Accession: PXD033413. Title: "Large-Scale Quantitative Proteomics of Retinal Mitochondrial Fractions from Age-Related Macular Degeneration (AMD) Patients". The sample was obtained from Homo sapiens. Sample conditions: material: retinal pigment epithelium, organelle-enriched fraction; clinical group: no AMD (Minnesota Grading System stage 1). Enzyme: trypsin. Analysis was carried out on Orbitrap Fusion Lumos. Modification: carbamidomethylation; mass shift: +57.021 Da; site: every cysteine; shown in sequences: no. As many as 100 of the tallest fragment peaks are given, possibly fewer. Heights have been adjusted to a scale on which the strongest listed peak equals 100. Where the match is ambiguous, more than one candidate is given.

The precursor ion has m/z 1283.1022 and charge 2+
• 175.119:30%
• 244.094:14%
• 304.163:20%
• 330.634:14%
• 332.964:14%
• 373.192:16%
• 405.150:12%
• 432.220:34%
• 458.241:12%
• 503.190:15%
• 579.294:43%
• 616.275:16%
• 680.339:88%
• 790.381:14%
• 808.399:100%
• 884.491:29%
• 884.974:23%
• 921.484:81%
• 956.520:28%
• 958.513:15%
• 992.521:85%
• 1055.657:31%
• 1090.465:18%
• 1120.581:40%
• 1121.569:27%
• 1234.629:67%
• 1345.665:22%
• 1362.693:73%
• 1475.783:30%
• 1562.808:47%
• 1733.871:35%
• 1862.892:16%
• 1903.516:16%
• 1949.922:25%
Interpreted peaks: 808.399: y6, 680.339: y5, 992.521: y8, 921.484: y7, 1362.693: y11, 1234.629: y10, 1562.808: y13, 579.294: y4, 1120.581: y9, 1733.871: y15, 432.220: y3, 1475.783: y12, 175.119: y1, 1949.922: y17, 1345.665: y11-NH3, 304.163: y2, 1090.465: b10, 1862.892: y16, 373.192: b3, 616.275: b5, 790.381: y6-H2O, 244.094: int QD
Candidates:
#1 IMQDQSEGNSLQNQALQTFQER (confidence 0.99)
Modified residues: none | Calculated mass: 2564.1925 Da | Mass error: -1.0 ppm | Source protein: Golgin subfamily A member 5 (GOLGA5, Q8TBA6) | Species: Homo sapiens | Measured neutral mass: 2564.190 Da | Order not shown by the fragments: I1-Q3, D4-Q5, G8-N9